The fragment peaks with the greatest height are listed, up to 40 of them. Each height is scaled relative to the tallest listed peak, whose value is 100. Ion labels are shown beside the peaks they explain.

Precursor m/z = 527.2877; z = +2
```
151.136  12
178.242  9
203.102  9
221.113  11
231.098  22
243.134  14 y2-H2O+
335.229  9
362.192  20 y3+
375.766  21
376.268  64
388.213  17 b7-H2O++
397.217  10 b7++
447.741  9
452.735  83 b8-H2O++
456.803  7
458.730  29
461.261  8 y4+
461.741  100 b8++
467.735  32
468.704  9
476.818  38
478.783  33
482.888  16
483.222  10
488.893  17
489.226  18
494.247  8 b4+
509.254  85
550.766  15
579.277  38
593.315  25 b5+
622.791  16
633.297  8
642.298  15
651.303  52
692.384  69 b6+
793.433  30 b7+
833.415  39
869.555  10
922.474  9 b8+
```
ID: RHAEVVTEL [0.98]
Elemental formula: C45H76N14O15 | Calculated monoisotopic mass: 1052.5615 Da | Intensity explained: 38% | Cleavages seen: 5 of 8 | From protein: Rhophilin-1 (RHPN1, Q8TCX5) | Residues: 567-575 | Organism: Homo sapiens | Measured neutral mass: 1052.561 Da

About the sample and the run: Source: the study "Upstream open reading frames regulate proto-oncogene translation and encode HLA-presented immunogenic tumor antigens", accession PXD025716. The material is from Homo sapiens. Sample details: material: CD34-enriched hematopoietic progenitor cells from mobilized blood; clinical group: benign (no hematological malignancy); extract: HLA class I peptides (W6/32 immunoaffinity); method: nano-LC-MS/MS, Orbitrap Fusion Lumos, CID, positive. Digestion protocol: none (no protease). Fragmentation was carried out by CID.